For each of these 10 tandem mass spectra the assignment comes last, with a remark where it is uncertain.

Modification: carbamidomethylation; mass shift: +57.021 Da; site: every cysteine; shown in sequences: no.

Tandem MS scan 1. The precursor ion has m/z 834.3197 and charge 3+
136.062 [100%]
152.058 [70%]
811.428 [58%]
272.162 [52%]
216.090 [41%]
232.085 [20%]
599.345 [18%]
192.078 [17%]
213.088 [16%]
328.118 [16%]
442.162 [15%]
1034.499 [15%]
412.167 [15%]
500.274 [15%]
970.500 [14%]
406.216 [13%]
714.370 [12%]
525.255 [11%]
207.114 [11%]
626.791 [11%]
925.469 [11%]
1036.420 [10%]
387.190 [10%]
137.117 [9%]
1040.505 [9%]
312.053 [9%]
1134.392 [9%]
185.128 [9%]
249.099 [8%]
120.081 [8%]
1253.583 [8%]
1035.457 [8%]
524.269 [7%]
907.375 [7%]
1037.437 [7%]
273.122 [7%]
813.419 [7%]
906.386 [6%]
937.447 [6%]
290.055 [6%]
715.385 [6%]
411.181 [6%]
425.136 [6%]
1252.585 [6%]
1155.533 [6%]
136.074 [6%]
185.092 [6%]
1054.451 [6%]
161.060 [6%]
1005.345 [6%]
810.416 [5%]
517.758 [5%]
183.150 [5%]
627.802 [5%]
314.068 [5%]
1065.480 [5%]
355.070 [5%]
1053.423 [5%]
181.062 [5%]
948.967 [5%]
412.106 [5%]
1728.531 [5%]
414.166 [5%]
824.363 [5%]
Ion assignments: y1 at 185.128; y2 at 272.162; y3 at 387.190; y4 at 500.274; y5 at 599.345; y6 at 714.370; y7 at 811.428; y7^2+ at 406.216; y8 at 925.469; y9 at 1040.505; y10 at 1155.533; y11 at 1252.585; y11^2+ at 626.791; y3-H2O^2+ at 185.092; b2-NH3 at 249.099; b3-H2O at 411.181; b3-NH3 at 412.167; b4-H2O at 524.269; b4-NH3 at 525.255; int. PDD at 328.118; int. PDDN at 442.162; Imm-Y at 136.074; y6 iso1 at 715.385; y11 iso1 at 1253.583
Best match: QHYLS[Phospho]S[Phospho]EDEPDDNPDVLDSR[Label:13C(6)15N(4)] [99%]
Error: +1.1 ppm

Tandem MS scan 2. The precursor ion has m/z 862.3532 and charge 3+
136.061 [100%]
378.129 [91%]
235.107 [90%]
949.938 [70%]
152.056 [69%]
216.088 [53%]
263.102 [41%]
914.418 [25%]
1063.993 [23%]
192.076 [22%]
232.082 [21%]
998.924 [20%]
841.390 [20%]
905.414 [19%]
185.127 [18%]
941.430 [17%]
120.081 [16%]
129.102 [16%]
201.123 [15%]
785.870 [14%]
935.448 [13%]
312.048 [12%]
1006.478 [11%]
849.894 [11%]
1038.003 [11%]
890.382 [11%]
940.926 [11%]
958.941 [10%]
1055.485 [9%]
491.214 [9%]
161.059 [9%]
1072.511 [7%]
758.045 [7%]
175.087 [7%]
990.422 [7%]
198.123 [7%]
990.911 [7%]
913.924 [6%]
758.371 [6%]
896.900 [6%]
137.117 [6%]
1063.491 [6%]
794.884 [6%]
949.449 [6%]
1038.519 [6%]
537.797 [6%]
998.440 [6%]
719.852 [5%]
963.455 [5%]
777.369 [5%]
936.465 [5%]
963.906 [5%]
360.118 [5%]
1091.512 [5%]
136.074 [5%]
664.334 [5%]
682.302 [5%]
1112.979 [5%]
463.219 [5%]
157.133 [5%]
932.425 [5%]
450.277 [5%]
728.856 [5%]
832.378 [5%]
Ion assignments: no ion series assigned
Best match: unassigned

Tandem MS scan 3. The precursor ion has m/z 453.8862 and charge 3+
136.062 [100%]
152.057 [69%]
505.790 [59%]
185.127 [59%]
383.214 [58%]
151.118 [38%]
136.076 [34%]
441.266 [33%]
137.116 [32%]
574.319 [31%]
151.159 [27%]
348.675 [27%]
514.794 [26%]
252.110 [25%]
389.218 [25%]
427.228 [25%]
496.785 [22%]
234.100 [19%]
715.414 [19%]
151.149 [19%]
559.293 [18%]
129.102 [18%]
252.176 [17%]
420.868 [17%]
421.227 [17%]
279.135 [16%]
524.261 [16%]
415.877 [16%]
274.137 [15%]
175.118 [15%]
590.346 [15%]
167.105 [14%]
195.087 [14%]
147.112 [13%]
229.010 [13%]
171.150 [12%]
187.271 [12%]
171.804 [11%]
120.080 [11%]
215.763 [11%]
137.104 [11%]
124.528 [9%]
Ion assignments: no ion series assigned
Best match: unknown

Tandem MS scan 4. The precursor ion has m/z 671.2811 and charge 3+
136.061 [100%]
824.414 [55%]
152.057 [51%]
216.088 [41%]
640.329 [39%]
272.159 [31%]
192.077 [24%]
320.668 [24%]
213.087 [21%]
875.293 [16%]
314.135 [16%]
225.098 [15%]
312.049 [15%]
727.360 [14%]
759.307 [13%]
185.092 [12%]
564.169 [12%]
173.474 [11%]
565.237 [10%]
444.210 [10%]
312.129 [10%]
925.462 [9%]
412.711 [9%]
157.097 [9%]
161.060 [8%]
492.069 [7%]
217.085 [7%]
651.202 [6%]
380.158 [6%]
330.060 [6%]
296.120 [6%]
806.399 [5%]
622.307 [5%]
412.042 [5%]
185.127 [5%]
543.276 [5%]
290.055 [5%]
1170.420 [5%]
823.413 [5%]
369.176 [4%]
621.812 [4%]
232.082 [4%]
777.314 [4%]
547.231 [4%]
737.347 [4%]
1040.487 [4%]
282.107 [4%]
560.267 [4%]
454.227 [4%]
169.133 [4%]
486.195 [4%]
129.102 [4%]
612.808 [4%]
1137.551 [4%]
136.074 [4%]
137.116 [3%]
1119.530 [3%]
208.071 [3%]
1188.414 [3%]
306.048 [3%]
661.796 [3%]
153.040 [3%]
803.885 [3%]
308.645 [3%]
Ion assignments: y1 at 185.127; y2 at 272.159; y4 at 444.210; y5 at 543.276; y6 at 640.329; y6^2+ at 320.668; y7 at 727.360; y8 at 824.414; y8^2+ at 412.711; y9 at 925.462; y10 at 1040.487; y11 at 1137.551; b2 at 225.098; b3 at 312.129; b8 at 875.293; b11 at 1188.414; y3-H2O at 369.176; y3-H2O^2+ at 185.092; y8-H2O at 806.399; y9-H2O^2+ at 454.227; y11-H2O at 1119.530; y11-H2O^2+ at 560.267; b6-H3PO4 at 565.237; b8-H3PO4 at 777.314; b11-H2O at 1170.420; int. VG-CO at 129.102; int. VG at 157.097; int. PD at 213.087; int. DT at 217.085; int. PDT-H2O at 296.120; int. PDT at 314.135; int. PSS[Phospho]PD at 564.169
Best match: SHSPSS[Phospho]PDPDTPSPVGDSR[Label:13C(6)15N(4)] [60%] or SHSPS[Phospho]SPDPDTPSPVGDSR[Label:13C(6)15N(4)] [35%]
These differ only in where the modification sits.

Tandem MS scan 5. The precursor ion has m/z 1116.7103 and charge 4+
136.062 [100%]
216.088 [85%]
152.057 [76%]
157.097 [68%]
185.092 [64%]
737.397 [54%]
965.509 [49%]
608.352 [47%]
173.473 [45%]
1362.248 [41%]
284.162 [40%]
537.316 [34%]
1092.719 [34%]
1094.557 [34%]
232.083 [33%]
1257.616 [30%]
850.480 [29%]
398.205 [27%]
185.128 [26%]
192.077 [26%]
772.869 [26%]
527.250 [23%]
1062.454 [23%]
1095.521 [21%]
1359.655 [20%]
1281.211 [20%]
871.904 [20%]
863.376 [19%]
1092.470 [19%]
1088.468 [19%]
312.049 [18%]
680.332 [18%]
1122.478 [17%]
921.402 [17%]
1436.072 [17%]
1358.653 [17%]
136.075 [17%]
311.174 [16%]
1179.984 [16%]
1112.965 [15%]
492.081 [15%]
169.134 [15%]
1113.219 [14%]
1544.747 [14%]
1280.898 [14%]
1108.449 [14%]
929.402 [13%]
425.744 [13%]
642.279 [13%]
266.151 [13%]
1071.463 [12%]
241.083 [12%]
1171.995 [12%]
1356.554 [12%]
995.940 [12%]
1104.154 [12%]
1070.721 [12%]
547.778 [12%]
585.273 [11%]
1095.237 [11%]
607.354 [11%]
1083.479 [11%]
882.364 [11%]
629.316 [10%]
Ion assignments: no ion series assigned
Best match: no confident match

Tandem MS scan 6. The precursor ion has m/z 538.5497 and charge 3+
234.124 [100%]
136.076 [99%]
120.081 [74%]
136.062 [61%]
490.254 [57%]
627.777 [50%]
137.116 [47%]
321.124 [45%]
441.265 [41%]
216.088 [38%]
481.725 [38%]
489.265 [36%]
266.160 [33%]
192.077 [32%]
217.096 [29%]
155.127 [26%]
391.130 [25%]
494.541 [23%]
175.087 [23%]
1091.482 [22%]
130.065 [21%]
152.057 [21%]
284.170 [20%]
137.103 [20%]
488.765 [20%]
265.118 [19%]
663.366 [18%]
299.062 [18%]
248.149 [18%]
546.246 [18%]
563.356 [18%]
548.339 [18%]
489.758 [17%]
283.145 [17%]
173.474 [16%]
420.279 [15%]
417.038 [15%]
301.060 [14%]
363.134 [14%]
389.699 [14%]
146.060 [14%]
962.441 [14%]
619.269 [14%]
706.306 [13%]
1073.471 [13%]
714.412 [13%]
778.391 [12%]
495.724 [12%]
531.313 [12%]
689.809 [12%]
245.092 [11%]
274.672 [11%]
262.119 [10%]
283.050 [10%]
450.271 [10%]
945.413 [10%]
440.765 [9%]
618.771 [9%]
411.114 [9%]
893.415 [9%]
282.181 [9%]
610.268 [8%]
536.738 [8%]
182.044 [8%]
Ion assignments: y1 at 155.127; y2 at 284.170; y3 at 420.279; y4 at 548.339; y4^2+ at 274.672; y5 at 663.366; y6 at 778.391; y6^2+ at 389.699; y7 at 893.415; b2 at 262.119; y1-H2O at 137.116; y2-H2O at 266.160; y4-NH3 at 531.313; y8-H3PO4 at 962.441; y8-H3PO4^2+ at 481.725; y9-H3PO4 at 1091.482; y9-H3PO4^2+ at 546.246; y10-H3PO4^2+ at 627.777; b2-NH3 at 245.092; a2 at 234.124; Imm-F at 120.081; Imm-Y at 136.076
Best match: NFYES[Phospho]DDDQK[Label:13C(6)15N(2)]EK[Label:13C(6)15N(2)] [99%]
Error: +0.5 ppm

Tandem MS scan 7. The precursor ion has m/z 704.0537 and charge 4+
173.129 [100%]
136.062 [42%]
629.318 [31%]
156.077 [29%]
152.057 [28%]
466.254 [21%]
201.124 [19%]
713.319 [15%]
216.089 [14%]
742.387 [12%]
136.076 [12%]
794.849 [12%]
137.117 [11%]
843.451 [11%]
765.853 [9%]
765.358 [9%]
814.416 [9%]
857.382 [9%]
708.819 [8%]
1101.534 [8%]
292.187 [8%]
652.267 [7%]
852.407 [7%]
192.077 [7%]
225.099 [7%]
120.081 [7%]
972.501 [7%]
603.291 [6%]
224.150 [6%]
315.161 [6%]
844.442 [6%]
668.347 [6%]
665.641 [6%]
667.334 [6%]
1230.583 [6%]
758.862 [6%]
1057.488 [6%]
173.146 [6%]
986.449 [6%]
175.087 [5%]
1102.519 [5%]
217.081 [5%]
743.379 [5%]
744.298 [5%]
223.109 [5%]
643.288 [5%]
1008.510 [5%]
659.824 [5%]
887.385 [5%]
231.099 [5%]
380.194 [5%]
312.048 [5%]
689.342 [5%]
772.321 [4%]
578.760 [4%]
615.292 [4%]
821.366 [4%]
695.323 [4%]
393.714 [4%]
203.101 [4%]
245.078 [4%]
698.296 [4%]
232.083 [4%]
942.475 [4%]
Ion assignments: y1 at 156.077; y2 at 292.187; y4 at 466.254; y5 at 629.318; y5^2+ at 315.161; y6 at 742.387; y7 at 843.451; y8 at 972.501; y9 at 1101.534; y10 at 1230.583; b2 at 201.124; b6 at 667.334; b7 at 814.416; b8 at 942.475; b9 at 1057.488; y13-H3PO4^2+ at 765.358; y15-H3PO4^2+ at 887.385; a2 at 173.129; int. TE-CO at 203.101; int. DT at 217.081; int. SK[Label:13C(6)15N(2)] at 224.150; int. SH at 225.099; int. TE at 231.099; int. DE at 245.078; Imm-F at 120.081; Imm-Y at 136.076; y6 iso1 at 743.379; y13-H3PO4^2+ iso1 at 765.853; y7 iso1 at 844.442; y9 iso1 at 1102.519
Best match: SLLSHEFQDET[Phospho]DTEEETLYSSK[Label:13C(6)15N(2)]H [65%] or SLLSHEFQDETDT[Phospho]EEETLYSSK[Label:13C(6)15N(2)]H [30%]
These differ only in where the modification sits.

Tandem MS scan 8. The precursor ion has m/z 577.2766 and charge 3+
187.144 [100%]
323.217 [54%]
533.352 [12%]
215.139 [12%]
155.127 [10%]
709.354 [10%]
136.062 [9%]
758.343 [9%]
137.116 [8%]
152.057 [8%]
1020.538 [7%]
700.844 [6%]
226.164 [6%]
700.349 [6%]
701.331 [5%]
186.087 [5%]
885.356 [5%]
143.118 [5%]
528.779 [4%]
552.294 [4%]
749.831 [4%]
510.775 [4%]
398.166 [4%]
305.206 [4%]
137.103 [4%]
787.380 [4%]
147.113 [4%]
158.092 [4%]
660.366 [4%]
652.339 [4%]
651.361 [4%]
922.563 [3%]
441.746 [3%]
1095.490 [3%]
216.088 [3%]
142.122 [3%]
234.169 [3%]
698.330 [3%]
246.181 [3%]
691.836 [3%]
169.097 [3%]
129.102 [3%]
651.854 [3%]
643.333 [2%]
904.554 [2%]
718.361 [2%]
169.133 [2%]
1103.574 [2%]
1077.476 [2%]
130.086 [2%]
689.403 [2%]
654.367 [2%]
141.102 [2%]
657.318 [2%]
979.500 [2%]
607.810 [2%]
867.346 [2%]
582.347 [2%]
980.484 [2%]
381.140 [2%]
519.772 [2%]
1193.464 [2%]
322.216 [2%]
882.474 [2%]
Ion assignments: y1 at 155.127; y2 at 226.164; y3 at 323.217; y5 at 533.352; y6 at 700.349; y7 at 787.380; y9 at 1020.538; y9^2+ at 510.775; y13^2+ at 758.343; b2 at 215.139; y1-H2O at 137.116; y3-H2O at 305.206; y7-H3PO4 at 689.403; y9-H3PO4 at 922.563; y10-H3PO4 at 1103.574; y10-H3PO4^2+ at 552.294; y12-H3PO4^2+ at 652.339; y13-NH3^2+ at 749.831; b7-H3PO4 at 709.354; a2 at 187.144; int. PA-CO at 141.102; int. NA-CO at 158.092; int. PA at 169.097; int. NA at 186.087; int. PK[Label:13C(6)15N(2)] at 234.169; int. PK[Label:13C(6)15N(2)]SS[Phospho]PL at 698.330
Best match: TLNAET[Phospho]PK[Label:13C(6)15N(2)]SS[Phospho]PLPAK[Label:13C(6)15N(2)] [95%]
Error: +0.5 ppm

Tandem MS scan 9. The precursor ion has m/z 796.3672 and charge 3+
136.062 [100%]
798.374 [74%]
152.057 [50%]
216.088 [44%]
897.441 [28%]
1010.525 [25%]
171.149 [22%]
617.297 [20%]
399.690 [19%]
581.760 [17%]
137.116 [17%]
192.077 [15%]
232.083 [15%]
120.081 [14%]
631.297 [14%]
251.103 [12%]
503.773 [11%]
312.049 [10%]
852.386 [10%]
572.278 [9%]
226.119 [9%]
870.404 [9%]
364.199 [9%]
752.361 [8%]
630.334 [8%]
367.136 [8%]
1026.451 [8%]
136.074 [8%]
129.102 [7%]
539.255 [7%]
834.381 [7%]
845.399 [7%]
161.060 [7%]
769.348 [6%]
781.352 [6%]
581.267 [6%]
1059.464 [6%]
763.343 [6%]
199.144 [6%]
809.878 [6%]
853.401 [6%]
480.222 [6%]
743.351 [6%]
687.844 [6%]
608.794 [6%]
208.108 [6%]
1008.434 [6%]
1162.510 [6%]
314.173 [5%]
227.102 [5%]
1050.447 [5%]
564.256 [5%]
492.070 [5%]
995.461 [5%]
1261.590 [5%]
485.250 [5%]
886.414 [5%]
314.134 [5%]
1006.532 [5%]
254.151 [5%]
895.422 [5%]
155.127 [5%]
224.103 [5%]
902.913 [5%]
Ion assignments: y1 at 155.127; y4 at 485.250; y5 at 572.278; y7 at 798.374; y7^2+ at 399.690; y8 at 897.441; y9 at 1010.525; y15^2+ at 809.878; b3 at 367.136; b4 at 480.222; b5 at 581.267; b7 at 769.348; b8 at 870.404; y1-H2O at 137.116; y7-NH3 at 781.352; b8-H2O at 852.386; b10-H3PO4 at 1026.451; int. PGV at 254.151; int. PES at 314.134; b8-H2O iso1 at 853.401
Best match: NDHLTSTTSS[Phospho]PGVIVPESSENK[Label:13C(6)15N(2)] [75%] or NDHLTSTTS[Phospho]SPGVIVPESSENK[Label:13C(6)15N(2)] [25%]
These differ only in where the modification sits.

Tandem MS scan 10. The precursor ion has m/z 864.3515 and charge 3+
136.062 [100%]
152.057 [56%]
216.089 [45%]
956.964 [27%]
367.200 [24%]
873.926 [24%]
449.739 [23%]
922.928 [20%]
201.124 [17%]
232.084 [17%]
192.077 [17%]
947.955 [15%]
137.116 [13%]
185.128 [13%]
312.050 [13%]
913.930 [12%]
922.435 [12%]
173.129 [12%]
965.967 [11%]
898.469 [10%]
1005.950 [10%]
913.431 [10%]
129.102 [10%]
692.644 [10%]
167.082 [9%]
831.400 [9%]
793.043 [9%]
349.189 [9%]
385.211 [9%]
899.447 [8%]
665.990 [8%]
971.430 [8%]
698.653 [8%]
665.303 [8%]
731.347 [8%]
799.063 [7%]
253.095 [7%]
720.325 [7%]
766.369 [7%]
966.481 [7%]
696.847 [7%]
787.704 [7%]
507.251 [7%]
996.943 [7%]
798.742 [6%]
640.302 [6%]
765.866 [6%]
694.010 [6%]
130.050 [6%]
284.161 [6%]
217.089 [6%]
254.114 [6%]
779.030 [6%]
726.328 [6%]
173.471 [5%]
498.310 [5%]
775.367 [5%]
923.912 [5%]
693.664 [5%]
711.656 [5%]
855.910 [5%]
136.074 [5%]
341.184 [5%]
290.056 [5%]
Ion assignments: y1 at 185.128; y3 at 498.310; y7 at 898.469; y7^2+ at 449.739; y8^2+ at 507.251; y10^2+ at 640.302; y11^2+ at 696.847; b2 at 201.124; y12-H3PO4^2+ at 731.347; y15-H3PO4^2+ at 873.926; y17-H3PO4^2+ at 1005.950; b3-H2O at 284.161; b4-H3PO4 at 385.211; a2 at 173.129
Best match: LSTT[Phospho]PS[Phospho]PTSS[Phospho]LHEDGVEDFR[Label:13C(6)15N(4)]R[Label:13C(6)15N(4)] [45%] or LST[Phospho]TPS[Phospho]PTSS[Phospho]LHEDGVEDFR[Label:13C(6)15N(4)]R[Label:13C(6)15N(4)] [20%] or LSTT[Phospho]PS[Phospho]PTS[Phospho]SLHEDGVEDFR[Label:13C(6)15N(4)]R[Label:13C(6)15N(4)] [15%] or LST[Phospho]TPS[Phospho]PTS[Phospho]SLHEDGVEDFR[Label:13C(6)15N(4)]R[Label:13C(6)15N(4)] [5%]
These differ only in where the modification sits.

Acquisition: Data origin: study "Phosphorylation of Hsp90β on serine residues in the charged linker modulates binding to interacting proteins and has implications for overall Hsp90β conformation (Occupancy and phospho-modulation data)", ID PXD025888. In terms of species, the sample is from Homo sapiens. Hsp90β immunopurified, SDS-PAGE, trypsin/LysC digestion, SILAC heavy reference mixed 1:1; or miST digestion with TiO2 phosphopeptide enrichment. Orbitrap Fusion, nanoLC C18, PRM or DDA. Spectra were acquired on Orbitrap Fusion.